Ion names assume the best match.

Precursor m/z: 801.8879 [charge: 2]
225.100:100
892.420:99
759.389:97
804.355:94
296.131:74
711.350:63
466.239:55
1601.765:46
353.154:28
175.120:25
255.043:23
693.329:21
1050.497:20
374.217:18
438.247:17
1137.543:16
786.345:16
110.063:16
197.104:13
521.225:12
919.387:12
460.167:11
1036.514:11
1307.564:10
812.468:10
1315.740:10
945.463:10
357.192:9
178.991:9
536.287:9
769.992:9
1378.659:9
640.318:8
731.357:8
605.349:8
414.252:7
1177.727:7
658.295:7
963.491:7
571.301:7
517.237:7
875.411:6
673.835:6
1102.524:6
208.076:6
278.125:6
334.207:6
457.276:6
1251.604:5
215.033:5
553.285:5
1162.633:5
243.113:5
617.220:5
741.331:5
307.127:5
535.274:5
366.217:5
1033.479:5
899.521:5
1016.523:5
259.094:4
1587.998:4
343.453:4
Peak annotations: 175.120 is y1, 197.104 is a2, 225.100 is b2, 278.125 is b3-H2O, 296.131 is b3, 353.154 is b4, 357.192 is y3-NH3, 374.217 is y3, 438.247 is a5, 466.239 is b5, 517.237 is y9-NH3++, 535.274 is b6-H2O, 553.285 is b6, 640.318 is b7, 693.329 is b8-H2O, 711.350 is b8, 875.411 is y7-NH3, 892.420 is y7, 945.463 is b10, 1033.479 is y9-NH3, 1050.497 is y9, 1137.543 is y10, 1378.659 is y13
Sequences that fit:
1) SHAGLSSAPHHM(ox)AQR, probability 0.98
Modifications: oxidation on M12
Elemental formula: C65H103N25O21S
Precursor error: +8.2 ppm
Matched intensity: 53%
Bonds covered: 10 of 14
Species: Homo sapiens
Measured neutral mass: 1601.761 Da
Stretches of unproven order: S1-H2, P9-H10, H11-M12, A13-Q14

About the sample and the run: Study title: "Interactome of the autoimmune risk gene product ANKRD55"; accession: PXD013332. Organism of origin: Homo sapiens. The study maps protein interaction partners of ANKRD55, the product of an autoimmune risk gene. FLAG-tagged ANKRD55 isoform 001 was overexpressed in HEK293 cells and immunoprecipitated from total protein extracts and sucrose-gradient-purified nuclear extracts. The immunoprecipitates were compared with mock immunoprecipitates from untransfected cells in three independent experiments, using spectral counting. Recorded for this sample: strain: HEK293; material: cells; genotype: overexpression of FLAG-ANKRD55 isoform 001; extract: total protein extract, FLAG immunoprecipitate; method: nanoLC-MS/MS, LTQ Orbitrap XL, DDA CID. Protease: trypsin. Dissociation method: CID.